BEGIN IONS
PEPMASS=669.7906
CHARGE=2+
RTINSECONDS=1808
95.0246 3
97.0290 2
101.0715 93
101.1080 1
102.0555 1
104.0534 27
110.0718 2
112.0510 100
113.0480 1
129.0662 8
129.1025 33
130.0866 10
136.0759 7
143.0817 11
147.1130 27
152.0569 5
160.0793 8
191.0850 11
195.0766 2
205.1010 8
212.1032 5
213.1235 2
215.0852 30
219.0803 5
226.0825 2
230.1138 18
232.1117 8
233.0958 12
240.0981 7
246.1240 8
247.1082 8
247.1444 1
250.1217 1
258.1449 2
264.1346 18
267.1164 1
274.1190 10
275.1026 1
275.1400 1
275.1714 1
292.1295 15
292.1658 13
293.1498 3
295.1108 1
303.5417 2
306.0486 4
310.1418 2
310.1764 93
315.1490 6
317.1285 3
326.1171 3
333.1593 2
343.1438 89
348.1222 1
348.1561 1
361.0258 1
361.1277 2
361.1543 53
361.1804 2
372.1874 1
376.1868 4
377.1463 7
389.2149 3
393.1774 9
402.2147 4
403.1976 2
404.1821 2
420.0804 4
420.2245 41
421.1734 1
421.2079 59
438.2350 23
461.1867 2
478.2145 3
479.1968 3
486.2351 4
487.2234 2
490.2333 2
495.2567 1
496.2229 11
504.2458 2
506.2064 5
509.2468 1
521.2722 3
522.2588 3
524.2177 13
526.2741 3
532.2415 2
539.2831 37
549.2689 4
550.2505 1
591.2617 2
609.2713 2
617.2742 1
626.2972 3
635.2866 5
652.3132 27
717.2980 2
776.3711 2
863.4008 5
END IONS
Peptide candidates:
* SMEQSSYHNQK - 90%
Mods: none | Monoisotopic mass: 1337.5670 Da | Mass error: -0.3 ppm | Backbone bonds with an ion: 8 of 10 | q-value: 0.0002 | Observed mass: 1337.567 Da | Order taken from the database: S1-M2, S6-Y7
Ions assigned:
147.11,y1
275.17,y2
389.21,y3
526.27,y4
776.37,y6
863.40,y7
219.08,b2
348.12,b3
129.10,y1-H2O
130.09,y1-NH3
258.14,y2-NH3
372.19,y3-NH3
509.25,y4-NH3
487.22,y8-H2O++
617.27,y10-H2O++
191.09,a2
101.07,immonium Q
101.11,immonium K
102.06,immonium E
104.05,immonium M
110.07,immonium H
136.08,immonium Y

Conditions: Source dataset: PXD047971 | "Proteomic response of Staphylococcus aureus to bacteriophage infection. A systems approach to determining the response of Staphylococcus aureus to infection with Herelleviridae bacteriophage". The sample under study is from Staphylococcus aureus. Sample details: strain: SA191REV (sequence type 239); material: cells; medium: LB. Proteolytic enzyme: trypsin. Acquisition was done on Q Exactive HF.